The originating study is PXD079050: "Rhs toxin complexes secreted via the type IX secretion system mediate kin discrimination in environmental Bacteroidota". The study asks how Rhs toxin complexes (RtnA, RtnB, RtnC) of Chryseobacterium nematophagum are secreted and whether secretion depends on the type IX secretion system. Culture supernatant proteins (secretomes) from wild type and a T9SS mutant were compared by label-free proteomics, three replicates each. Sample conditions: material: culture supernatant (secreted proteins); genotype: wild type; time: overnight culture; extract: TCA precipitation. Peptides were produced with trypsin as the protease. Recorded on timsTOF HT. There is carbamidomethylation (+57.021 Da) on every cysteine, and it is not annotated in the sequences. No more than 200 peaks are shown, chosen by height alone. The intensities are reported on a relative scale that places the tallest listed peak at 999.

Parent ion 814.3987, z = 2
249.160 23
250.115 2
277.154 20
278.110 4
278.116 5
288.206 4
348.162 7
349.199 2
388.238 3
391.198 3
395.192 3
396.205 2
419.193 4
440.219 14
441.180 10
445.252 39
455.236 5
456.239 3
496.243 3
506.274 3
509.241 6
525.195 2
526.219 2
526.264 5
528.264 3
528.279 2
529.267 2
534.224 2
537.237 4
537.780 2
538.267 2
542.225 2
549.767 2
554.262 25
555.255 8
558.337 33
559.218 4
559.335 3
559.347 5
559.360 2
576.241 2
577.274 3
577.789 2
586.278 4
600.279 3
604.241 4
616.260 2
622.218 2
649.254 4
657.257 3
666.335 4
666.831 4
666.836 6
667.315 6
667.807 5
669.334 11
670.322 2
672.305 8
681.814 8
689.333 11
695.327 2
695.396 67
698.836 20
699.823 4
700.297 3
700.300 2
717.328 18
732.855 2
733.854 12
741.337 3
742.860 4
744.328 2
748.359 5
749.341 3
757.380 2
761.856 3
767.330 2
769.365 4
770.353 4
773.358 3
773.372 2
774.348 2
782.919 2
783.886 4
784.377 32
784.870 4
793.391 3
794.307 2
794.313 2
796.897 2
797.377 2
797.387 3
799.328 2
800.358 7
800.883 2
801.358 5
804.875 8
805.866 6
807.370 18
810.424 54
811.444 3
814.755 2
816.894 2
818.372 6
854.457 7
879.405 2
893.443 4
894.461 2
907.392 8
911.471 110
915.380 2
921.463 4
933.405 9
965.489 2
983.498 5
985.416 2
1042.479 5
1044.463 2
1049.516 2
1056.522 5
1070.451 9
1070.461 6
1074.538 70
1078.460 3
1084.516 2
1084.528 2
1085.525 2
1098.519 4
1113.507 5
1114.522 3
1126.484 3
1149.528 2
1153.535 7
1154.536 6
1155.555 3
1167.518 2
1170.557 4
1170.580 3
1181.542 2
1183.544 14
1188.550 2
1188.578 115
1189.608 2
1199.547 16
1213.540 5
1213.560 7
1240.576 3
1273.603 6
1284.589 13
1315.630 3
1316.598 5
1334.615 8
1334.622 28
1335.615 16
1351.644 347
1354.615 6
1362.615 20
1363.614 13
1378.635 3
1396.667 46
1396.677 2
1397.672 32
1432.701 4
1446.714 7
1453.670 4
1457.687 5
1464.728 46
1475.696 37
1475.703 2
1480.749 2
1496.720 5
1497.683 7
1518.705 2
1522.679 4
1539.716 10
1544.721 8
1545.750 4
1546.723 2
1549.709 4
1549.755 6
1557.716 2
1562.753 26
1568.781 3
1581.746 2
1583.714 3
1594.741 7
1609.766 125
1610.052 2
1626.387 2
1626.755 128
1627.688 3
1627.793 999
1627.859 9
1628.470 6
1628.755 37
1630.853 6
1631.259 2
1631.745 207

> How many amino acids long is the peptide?
It contains 13 residues.

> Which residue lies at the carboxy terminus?
Arginine (R)

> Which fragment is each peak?
y4 (445.25); y5 (558.34); y6 (695.40); y7 (810.42); y8 (911.47); y9 (1074.54); y10 (1188.58); y11 (1351.64); y12 (1464.73); b2 (277.15); b3 (440.22); b4 (554.26); b5 (717.33); b6 (818.37); b7 (933.41); b8 (1070.46); b9 (1183.54); b10 (1240.58); b11 (1354.62); b12 (1453.67); y7-NH3 (793.39); y9-H2O (1056.52); y10-H2O (1170.56); y10-NH3^2 (586.28); y11-NH3 (1334.62); y11-H2O^2 (667.32); y11-NH3^2 (667.81); y12-H2O (1446.71); b4-NH3 (537.24); b5-NH3 (700.30); b6-H2O (800.36); a2 (249.16); a4 (526.26); a5 (689.33); a9 (1155.56); precursor (1627.79); internal IYN (391.20); internal YNY (441.18); internal YNYT (542.23); b6-H2O 13C (801.36); y11-NH3 13C (1335.62)

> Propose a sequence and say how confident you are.
YIYNYTDHLGNVR, 99%